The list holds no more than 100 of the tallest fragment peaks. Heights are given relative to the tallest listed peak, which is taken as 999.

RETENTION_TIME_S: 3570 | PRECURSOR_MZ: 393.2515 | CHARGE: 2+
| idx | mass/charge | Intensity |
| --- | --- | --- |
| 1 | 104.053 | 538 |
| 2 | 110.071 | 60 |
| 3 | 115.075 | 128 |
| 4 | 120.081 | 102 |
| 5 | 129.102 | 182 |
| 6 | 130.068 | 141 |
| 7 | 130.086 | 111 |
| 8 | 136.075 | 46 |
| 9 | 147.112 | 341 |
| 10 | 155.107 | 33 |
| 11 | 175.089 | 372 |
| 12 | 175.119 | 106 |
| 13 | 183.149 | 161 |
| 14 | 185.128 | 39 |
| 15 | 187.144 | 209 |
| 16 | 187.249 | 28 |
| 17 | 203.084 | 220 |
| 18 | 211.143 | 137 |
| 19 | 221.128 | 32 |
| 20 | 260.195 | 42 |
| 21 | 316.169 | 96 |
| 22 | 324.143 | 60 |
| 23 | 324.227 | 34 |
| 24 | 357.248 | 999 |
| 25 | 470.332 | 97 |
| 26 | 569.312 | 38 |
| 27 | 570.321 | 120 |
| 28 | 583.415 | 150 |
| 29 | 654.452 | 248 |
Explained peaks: y1 +K 147.112, y2 +I 260.195, y3 +P 357.248, y4 +I 470.332, y5 +L 583.415, y6 +A 654.452, b2 +MA 203.084, b3 +L 316.169, y1-H2O 129.102, y1-NH3 130.086, a2 175.089, int. IP-CO 183.149, int. AL 185.128, int. IP 211.143, int. LIP 324.227, M immonium 104.053
Shortlist:
1. MALIPIK (0.99)
Modified residues: none; Chemical formula: C37H68N8O8S; Theoretical neutral mass: 784.4881 Da; Matched intensity: 77%; Bonds covered: 6 of 6; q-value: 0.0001; Protein: Lipoyl synthase (lipA, Q9KTF9); Order not fixed by the main ion series: none

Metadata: The biological material was derived from Vibrio cholerae O1 biovar El Tor str. N16961. Recorded for this sample: material: cell lysate immunoprecipitate; genotype: wild type with SPA-tagged vcdP over-expression plasmid; treatment: anti-FLAG pull-down; medium: LB; time: mid-log phase. The sample was digested using trypsin. Measured on Q Exactive Plus (HCD).